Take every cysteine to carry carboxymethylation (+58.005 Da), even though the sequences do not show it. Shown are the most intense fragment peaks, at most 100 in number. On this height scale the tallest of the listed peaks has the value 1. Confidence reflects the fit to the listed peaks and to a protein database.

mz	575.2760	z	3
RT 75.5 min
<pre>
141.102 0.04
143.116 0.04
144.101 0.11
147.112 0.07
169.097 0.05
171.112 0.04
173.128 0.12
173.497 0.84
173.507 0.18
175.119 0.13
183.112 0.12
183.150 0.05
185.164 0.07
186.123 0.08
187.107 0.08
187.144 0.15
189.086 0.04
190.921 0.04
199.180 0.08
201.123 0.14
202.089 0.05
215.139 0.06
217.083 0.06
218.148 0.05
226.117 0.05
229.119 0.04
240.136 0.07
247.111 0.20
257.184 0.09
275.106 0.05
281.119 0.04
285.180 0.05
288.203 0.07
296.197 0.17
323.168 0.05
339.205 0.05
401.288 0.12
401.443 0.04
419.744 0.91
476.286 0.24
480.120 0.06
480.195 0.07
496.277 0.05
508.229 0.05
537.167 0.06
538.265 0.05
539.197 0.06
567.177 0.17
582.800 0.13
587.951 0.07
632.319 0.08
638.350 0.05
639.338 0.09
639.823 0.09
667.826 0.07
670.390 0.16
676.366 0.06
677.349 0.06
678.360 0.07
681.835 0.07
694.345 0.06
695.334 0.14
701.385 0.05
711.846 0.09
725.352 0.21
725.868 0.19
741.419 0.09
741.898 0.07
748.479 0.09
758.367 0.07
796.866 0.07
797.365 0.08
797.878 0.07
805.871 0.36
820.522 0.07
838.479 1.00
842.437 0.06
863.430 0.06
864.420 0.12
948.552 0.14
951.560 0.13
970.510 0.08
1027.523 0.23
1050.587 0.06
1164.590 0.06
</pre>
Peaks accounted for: 175.119 = y1 +R; 288.203 = y2 +L; 401.288 = y3 +L; 842.437 = y6 +YYD; 970.510 = y7 +Q; 1027.523 = y8 +G; 1164.590 = y9 +H; 582.800 = y9^2+; 639.338 = y10^2+ +I; 725.352 = y12^2+ +GD; 805.871 = y13^2+ +C; 275.106 = b2 +IC; 796.866 = y13-H2O^2+; 797.365 = y13-NH3^2+; 247.111 = a2
Sequence: ICGDIHGQYYDLLR
Match confidence: 0.99
Formula: C76H114N20O24S
Bonds covered: 10 of 13
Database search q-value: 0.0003
Precursor neutral mass: 1722.806 Da
Residues the ladder does not order: G3-D4, Y9-D11

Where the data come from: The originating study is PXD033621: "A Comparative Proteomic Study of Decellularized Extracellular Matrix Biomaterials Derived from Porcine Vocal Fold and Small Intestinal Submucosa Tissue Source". Species: Sus scrofa. Recorded for this sample: material: vocal fold; treatment: native (not decellularized). Proteolysis: trypsin. For these measurements the instrument was Orbitrap Fusion.